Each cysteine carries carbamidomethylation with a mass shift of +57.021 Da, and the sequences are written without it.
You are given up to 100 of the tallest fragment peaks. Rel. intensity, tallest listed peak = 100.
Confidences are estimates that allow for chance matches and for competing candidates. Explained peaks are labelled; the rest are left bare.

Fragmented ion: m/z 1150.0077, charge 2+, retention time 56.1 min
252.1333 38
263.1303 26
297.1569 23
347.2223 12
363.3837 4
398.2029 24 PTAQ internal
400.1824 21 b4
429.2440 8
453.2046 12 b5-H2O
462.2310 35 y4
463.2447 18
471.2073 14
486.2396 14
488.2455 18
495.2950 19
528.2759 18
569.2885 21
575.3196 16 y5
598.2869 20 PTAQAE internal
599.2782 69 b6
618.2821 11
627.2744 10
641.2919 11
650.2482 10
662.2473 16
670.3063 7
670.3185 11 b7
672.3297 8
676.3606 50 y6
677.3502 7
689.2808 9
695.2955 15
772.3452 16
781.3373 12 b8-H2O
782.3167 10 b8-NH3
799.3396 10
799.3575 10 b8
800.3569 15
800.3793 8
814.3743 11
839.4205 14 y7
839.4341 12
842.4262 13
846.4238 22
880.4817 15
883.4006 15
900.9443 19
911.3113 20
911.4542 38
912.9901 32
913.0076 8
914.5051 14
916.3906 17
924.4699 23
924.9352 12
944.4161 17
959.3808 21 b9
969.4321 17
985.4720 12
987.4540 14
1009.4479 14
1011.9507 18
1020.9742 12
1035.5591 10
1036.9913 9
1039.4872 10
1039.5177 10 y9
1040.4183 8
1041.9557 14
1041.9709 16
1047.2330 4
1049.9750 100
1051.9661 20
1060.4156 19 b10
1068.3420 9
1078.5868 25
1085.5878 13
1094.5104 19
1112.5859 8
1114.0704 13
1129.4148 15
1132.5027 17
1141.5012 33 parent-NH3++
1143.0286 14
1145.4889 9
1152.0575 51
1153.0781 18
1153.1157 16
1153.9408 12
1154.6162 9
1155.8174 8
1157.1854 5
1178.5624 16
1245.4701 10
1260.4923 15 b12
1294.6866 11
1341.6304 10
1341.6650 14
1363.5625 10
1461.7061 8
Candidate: SNPTAQAECTAEEAYTLTEGR, probability 99%
Modifications: only the fixed ones | Formula: C93H147N27O39S | Monoisotopic mass: 2298.0070 Da | Precursor mass error: -2.7 ppm | Share of listed intensity explained: 24% | Bonds covered: 11 of 20 | Source protein: NAD-dependent malic enzyme, mitochondrial (ME2, P23368) | Location: 420-440

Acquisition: Species: Homo sapiens. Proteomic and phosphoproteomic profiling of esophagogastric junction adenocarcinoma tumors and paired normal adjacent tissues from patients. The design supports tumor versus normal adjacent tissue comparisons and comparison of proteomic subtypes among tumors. The sample was digested using trypsin. The instrument used was autoflex.